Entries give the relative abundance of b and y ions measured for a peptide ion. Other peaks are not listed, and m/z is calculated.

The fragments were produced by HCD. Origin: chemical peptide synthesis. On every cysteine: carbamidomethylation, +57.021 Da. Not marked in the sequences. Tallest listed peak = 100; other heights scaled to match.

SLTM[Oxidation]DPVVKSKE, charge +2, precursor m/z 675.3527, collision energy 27
148.060 4 y1
201.123 31 b2
276.155 14 y2
302.171 20 b3
363.187 27 y3
393.740 3 y7^2
449.206 6 b4
451.253 3 y8^2
491.282 44 y4
524.771 14 y9^2
564.233 34 b5
575.295 100 y10^2
590.351 19 y5
601.826 17 b11^2
631.837 9 y11^2
661.286 2 b6
689.419 3 y6
760.355 9 b7
786.472 76 y7
859.423 15 b8
901.499 22 y8
987.518 3 b9
1048.534 12 y9
1074.550 6 b10
1149.582 17 y10

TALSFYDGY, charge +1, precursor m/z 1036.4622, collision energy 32
173.092 100 b2
182.081 20 y1
239.103 42 y2
286.176 68 b3
354.130 27 y3
373.208 60 b4
517.193 31 y4
520.277 24 b5
664.261 10 y5
683.340 13 b6

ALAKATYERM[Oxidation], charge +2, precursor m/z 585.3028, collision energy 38
166.053 8 y1
185.128 100 b2
256.166 14 b3
322.154 11 y2
384.261 8 b4
451.197 7 y3
455.298 17 b5
457.724 26 y7^2
493.242 16 y8^2
502.780 3 b9^2
549.784 4 y9^2
556.345 3 b6
614.260 17 y4
715.308 51 y5
786.345 88 y6
914.440 16 y7
985.477 17 y8

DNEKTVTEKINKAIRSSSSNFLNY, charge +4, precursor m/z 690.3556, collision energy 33
182.081 52 y1
230.077 14 b2
296.124 36 y2
349.177 2 b9^3
359.120 8 b3
409.208 2 y3
487.215 2 b4
579.804 5 b10^2
588.262 5 b5
636.825 2 b11^2
668.024 2 b18^3
687.331 3 b6
691.364 15 y18^3
697.034 11 b19^3
700.873 3 b12^2
735.049 100 b20^3
736.391 7 b13^2
784.071 39 b21^3
821.766 8 b22^3
914.500 1 b16^2
917.421 2 b8
1036.542 3 y18^2
1045.048 3 b19^2
1102.069 33 b20^2
1158.600 2 b10
1175.604 12 b21^2

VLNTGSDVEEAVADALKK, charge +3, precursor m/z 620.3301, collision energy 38
147.113 19 y1
213.160 63 b2
275.208 52 y2
323.200 3 y6^2
327.203 10 b3
372.734 4 y7^2
388.292 20 y3
408.253 2 y8^2
459.329 55 y4
472.774 2 y9^2
537.295 2 y10^2
574.356 37 y5
586.830 6 y11^2
644.343 5 y12^2
645.393 100 y6
687.331 9 b7
687.859 3 y13^2
716.370 7 y14^2
744.461 57 y7
766.894 5 y15^2
786.399 4 b8
815.499 60 y8
823.915 4 y16^2
915.442 1 b9
944.541 57 y9
1044.484 2 b10
1073.584 69 y10
1172.652 17 y11
1287.679 12 y12
1374.711 6 y13
1431.733 13 y14

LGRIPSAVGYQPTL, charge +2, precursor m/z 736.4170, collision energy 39
132.102 6 y1
171.113 70 b2
233.150 85 y2
327.214 58 b3
330.202 100 y3
348.214 3 b7^2
397.748 2 b8^2
426.259 5 b9^2
440.298 13 b4
458.261 1 y4
537.351 1 b5
624.383 6 b6
695.420 30 b7
794.488 19 b8
851.510 49 b9
1014.573 21 b10
1142.632 30 b11

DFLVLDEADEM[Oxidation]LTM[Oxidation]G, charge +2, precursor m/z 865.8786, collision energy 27
223.075 34 y2
263.103 67 b2
324.122 24 y3
376.187 100 b3
437.206 10 y4
475.255 43 b4
584.242 8 y5
588.339 10 b5
703.366 5 b6
832.409 7 b7
899.349 6 y8
1143.418 6 y10
1147.515 9 b10
1256.502 12 y11

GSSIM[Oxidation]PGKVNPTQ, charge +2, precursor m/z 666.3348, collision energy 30
147.076 24 y1
232.093 3 b3
248.124 6 y2
345.177 32 y3
459.220 9 y4
492.212 7 b5
494.250 13 y9^2
542.776 2 b11^2
550.792 2 y10^2
686.383 2 y6
743.405 6 y7
840.457 100 y8
873.450 2 b9
987.493 31 y9
1185.593 4 b12

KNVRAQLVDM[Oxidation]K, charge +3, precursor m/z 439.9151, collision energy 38
147.113 63 y1
243.145 5 b2
294.148 100 y2
342.214 5 b3
349.209 20 b6^2
405.751 25 b7^2
409.175 20 y3
455.285 12 b8^2
498.315 5 b4
508.244 8 y4
512.799 15 b9^2
538.300 3 y9^2
595.322 10 y10^2
621.328 3 y5
697.410 18 b6
810.494 12 b7
1024.590 5 b9

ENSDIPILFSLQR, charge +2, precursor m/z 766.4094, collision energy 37
175.119 8 y1
244.093 8 b2
303.178 2 y2
331.125 2 b3
416.262 2 y3
446.152 8 b4
503.294 9 y4
650.362 12 y5
763.446 15 y6
876.530 5 y7
973.583 100 y8
1086.667 5 y9
1201.694 3 y10
1288.726 4 y11

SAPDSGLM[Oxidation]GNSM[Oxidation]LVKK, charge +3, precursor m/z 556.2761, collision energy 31
147.113 29 y1
159.076 42 b2
275.208 31 y2
361.217 5 y6^2
374.276 11 y3
446.750 7 y8^2
487.360 11 y4
520.267 15 y9^2
576.809 5 y10^2
605.320 13 y11^2
634.396 5 y5
648.836 75 y12^2
706.350 62 y13^2
721.428 18 y6
754.876 100 y14^2
835.471 5 y7
892.492 36 y8
1039.527 13 y9